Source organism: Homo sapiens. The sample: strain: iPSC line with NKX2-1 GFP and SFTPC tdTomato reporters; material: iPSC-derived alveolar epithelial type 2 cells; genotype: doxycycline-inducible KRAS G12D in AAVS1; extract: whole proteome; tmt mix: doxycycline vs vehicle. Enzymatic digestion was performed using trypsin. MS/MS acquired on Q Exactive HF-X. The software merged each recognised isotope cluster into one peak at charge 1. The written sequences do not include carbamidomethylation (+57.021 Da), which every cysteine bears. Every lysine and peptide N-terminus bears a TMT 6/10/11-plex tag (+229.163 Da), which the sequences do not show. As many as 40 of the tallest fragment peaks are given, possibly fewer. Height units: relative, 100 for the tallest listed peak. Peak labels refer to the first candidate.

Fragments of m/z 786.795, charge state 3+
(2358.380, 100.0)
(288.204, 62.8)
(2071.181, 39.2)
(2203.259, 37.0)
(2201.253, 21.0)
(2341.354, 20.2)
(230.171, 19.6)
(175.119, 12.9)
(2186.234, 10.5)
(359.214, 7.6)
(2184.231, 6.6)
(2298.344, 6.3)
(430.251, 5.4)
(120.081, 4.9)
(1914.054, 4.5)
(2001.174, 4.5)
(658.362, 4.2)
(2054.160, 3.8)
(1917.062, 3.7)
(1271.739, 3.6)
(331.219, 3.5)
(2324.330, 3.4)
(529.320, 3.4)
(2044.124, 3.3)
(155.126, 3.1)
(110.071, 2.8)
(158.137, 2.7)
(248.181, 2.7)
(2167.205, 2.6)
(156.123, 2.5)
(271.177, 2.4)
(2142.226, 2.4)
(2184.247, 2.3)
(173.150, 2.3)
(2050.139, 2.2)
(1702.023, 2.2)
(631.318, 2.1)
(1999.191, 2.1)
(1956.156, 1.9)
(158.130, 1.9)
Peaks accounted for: 175.12 = y1, 288.20 = y2, 631.32 = y5, 359.21 = b1, 430.25 = b2, 529.32 = b3, 658.36 = b4, 1271.74 = b7, 1956.16 = b11, 2071.18 = b12, 2184.25 = b13, 271.18 = y2-NH3, 2054.16 = b12-NH3, 331.22 = a1, 2358.38 = precursor, 230.17 = tag ion
Sequence: EAVEQQKVKNNDLR
Confidence: firm
Elemental formula: C93[13C]12H179N26[15N]3O31 | Monoisotopic mass: 2357.3635 Da | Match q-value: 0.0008 | Species: Homo sapiens | Order not fixed by the main ion series: Q5-K7, V8-K9